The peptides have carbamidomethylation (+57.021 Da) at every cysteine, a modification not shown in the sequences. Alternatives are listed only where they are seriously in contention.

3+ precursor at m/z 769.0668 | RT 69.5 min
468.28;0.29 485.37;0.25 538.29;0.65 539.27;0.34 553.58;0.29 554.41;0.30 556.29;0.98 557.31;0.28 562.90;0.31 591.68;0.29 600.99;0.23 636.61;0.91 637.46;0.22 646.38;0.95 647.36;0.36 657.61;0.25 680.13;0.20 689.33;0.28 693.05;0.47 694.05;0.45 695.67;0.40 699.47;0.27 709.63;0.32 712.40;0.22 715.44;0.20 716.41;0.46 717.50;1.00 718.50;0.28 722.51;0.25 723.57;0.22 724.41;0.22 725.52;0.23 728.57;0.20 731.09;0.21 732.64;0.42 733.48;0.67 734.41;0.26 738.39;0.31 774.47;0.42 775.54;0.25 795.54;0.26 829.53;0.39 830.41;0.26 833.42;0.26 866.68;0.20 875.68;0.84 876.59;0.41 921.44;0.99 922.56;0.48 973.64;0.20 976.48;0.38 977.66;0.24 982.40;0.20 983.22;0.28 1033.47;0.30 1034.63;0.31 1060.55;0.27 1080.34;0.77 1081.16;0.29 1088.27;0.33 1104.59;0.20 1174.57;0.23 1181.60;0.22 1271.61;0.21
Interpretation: QTLAAAPPCTLFLFGAN[Deamidated]GDLVK
P(correct): 0.80
Annotation: 468.28 b5-NH3; 485.37 b5; 538.29 b6-H2O; 556.29 b6; 557.31 b6 iso1; 562.90 b11++; 591.68 y11++; 636.61 b12++; 646.38 y6; 647.36 y6 iso1; 693.05 b13++; 717.50 y7; 718.50 y7 iso1; 722.51 a8; 774.47 y8; 775.54 y8 iso1; 866.68 y16-H2O++; 875.68 y16++; 921.44 y9; 922.56 y9 iso1; 982.40 y19++; 1034.63 y10; 1080.34 b21++; 1181.60 y11; 1271.61 b12

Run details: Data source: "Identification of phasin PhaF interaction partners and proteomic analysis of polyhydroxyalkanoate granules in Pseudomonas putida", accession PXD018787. Material from Pseudomonas putida KT2440 was analysed. Conditions of this sample: strain: KT2440; material: PHA granules; medium: M63 nitrogen-limited minimal medium with 15 mM sodium octanoate; time: 24 hours; extract: sucrose gradient granule isolation. The proteins had been digested by trypsin. Data were collected with CID fragmentation on LTQ Orbitrap Velos. Fragment m/z values are accurate only to about 0.5.